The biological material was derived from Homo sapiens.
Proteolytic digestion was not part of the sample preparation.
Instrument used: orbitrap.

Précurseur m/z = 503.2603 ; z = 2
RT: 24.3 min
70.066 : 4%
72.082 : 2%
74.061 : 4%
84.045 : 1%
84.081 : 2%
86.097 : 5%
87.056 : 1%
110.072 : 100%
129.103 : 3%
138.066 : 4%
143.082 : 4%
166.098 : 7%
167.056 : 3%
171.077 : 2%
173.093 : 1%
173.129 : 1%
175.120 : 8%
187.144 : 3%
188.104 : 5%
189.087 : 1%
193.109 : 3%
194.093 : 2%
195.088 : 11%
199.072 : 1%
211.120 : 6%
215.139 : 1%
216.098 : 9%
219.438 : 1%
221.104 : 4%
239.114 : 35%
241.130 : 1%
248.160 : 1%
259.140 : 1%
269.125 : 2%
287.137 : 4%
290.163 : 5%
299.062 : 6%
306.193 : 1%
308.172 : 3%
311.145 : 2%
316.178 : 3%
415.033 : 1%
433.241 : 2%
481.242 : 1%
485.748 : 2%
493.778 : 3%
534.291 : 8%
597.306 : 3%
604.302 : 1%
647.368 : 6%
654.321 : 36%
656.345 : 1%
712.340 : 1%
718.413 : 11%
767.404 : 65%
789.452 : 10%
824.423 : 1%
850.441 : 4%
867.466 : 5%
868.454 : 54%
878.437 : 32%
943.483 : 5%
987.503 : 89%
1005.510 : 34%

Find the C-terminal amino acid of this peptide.
R, arginine.

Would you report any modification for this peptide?
No, there is none to report.

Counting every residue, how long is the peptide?
9 residues in total.

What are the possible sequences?
#1 HTIGYGTTR (prob. 0.99)

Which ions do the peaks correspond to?
mz,ion
74.061,immonium T
86.097,immonium L/I
110.072,immonium H
175.120,y1
187.144,int. TI-CO
211.120,a2
215.139,int. TI
221.104,b2-H2O
239.114,b2
259.140,y2-NH3
597.306,y5
654.321,y6
712.340,b7-H2O
767.404,y7
850.441,y8-H2O
868.454,y8
1005.510,parent

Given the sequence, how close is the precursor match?
Against the calculated m/z of 503.2592, the error is +2.1 ppm.

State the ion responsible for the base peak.
For m/z 110.072, the assignment is immonium H: the immonium ion of histidine.

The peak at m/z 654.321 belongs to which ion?
The peak at m/z 654.321 comes from y6, that is, the last 6 residues (GYGTTR), charge 1+.